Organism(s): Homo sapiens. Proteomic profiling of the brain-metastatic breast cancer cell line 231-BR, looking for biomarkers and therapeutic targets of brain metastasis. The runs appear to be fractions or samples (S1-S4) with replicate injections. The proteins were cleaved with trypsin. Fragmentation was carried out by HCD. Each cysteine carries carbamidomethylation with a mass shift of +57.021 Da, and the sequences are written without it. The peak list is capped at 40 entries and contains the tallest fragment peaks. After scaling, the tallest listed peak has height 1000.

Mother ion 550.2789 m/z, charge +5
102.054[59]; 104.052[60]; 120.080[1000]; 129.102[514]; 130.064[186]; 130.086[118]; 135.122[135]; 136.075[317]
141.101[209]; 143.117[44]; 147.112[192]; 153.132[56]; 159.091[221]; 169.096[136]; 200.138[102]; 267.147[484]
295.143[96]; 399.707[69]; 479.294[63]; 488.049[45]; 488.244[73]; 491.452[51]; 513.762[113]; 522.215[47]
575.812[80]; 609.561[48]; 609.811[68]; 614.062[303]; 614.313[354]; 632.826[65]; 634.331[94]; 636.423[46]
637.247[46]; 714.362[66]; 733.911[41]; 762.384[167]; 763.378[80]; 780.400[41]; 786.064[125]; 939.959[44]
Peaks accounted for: 147.112 (y1 +K); 479.294 (y4 +GFK); 575.812 (y10^2+); 632.826 (y11^2+ +N); 714.362 (y12^2+ +Y); 762.384 (y20^3+); 786.064 (y21^3+ +A); 491.452 (y22^5+ +P); 295.143 (b2 +FF); 129.102 (y1-H2O); 130.086 (y1-NH3); 267.147 (a2); 141.101 (internal PA-CO); 169.096 (internal PA); 102.054 (Imm-E); 120.080 (Imm-F); 136.075 (Imm-Y)
Sequence: FFPASADRTVIDYNGERTLDGFKK
Est. probability: 90%
Runners-up: n/a
Modifications: none; Calculated mass: 2746.3715 Da; Mass error: -4.9 ppm; Protein match: Protein disulfide-isomerase (P4HB, P07237); Residues the ladder does not order: S5-D12, G15-D20, G21-K23